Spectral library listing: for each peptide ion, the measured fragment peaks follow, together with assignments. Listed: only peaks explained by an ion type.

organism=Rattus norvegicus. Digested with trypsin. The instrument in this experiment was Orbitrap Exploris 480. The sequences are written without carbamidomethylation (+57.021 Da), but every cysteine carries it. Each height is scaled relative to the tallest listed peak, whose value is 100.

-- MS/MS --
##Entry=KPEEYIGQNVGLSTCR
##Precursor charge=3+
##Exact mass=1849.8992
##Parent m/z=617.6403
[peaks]
1059.512|18 [b9]
945.468|18 [b8]
906.446|9 [y8]
817.409|10 [b7]
792.403|10 [y7]
760.387|23 [b6]
693.334|100 [y6]
647.303|14 [b5]
636.312|13 [y5]
523.228|32 [y4]
519.208|6 [int(PEEY)]
484.239|3 [b4]
436.197|7 [y3]
356.145|5 [int(PEE)]
335.149|4 [y2]
318.123|6 [y2-NH3]
300.130|3 [int(GQN)]
243.109|4 [int(QN)]
227.102|3 [int(PE)]
226.155|4 [b2]
214.118|3 [int(NV)]
201.123|5 [int(LS)]
186.124|7 [int(NV-CO)]
186.087|10 [int(GQ)]
175.119|21 [y1]
173.129|5 [int(LS-CO)]
171.113|6 [int(IG)]
143.118|7 [int(IG-CO)]
136.076|18 [immonium Y]
133.043|4 [immonium C(cam)]
Est. probability: 99%